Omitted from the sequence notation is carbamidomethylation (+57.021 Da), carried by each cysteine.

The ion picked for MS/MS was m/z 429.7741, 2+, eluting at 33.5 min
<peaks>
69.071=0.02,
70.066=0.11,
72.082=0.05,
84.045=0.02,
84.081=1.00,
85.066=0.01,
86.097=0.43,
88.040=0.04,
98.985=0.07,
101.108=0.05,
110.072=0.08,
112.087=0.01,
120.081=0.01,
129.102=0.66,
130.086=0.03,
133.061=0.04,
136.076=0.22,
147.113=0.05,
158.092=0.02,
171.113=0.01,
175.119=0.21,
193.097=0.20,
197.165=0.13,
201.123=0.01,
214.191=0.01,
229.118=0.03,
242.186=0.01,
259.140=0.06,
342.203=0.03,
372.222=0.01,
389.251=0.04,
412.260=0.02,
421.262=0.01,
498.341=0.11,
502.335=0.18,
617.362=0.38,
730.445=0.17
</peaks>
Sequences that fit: {"KIDIITR": "near certain, 99%"}
Elemental formula: C38H71N11O11 | Monoisotopic mass: 857.5335 Da | Precursor error: +0.2 ppm | Cleavages seen: 5 of 6 | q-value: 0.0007 | Neutral mass: 857.534 Da
Fragment annotation: 84.081 (imm. K-NH3), 86.097 (imm. L/I), 88.040 (imm. D), 101.108 (a1), 112.087 (imm. R-NH3), 158.092 (y1-NH3), 175.119 (y1), 214.191 (a2), 242.186 (b2), 259.140 (y2-NH3), 342.203 (int(IDI)), 372.222 (y3-NH3), 389.251 (y3), 421.262 (prec-NH3(2+)), 502.335 (y4), 617.362 (y5), 730.445 (y6)

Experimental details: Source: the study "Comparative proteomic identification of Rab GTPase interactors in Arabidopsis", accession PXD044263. The sample under study is from Arabidopsis thaliana. Recorded for this sample: strain: Col-0; material: roots; treatment: naphthyl acetic acid; dose: 5 µM; time: 3 days after treatment (17 days growth); medium: 0.3x Murashige and Skoog, 1% sucrose, liquid; extract: anti-GFP co-immunoprecipitation of crosslinked microsomes. Protease: trypsin. Instrument of acquisition: Q Exactive.